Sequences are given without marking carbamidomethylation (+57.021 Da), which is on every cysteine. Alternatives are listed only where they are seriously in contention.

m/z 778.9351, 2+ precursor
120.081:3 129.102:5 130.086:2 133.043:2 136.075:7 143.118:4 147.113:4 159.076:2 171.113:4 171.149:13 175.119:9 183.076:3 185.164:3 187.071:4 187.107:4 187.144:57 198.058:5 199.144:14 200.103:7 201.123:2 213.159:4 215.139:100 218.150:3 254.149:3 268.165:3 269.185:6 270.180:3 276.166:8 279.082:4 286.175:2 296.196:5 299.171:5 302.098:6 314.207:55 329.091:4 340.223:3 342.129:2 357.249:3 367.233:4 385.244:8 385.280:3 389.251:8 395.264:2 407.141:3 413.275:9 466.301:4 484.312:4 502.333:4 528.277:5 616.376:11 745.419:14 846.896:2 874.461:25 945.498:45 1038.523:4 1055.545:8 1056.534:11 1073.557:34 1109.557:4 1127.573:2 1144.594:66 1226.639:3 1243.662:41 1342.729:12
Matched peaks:
ion	m/z
y1	175.119
y2	276.166
y3	389.251
y4	502.333
y5	616.376
y6	745.419
y7	874.461
y8	945.498
y9	1073.557
y10	1144.594
y11	1243.662
y12	1342.729
b2	215.139
b3	314.207
b4	413.275
b5	484.312
y9-NH3	1056.534
y9-H2O(2+)	528.277
y10-NH3	1127.573
y11-NH3	1226.639
b3-H2O	296.196
b4-H2O	395.264
b5-H2O	466.301
a2	187.144
a4	385.280
internal VA-CO	143.118
internal VA	171.113
internal VV-CO	171.149
internal LV-CO	185.164
internal VV	199.144
internal AQ	200.103
internal LV	213.159
internal VVA	270.180
internal VAQ	299.171
Best candidate: TLVVAQAEENLLTR, 0.99
PTMs: none
Chemical formula: C67H117N19O23
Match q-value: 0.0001
Precursor neutral mass: 1555.856 Da
Residues the ladder does not order: T1-L2

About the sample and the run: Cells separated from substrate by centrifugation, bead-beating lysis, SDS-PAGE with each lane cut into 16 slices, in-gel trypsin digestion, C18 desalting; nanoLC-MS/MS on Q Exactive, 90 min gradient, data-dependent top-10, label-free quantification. The proteins underwent trypsin digestion. Acquired on Q Exactive with HCD.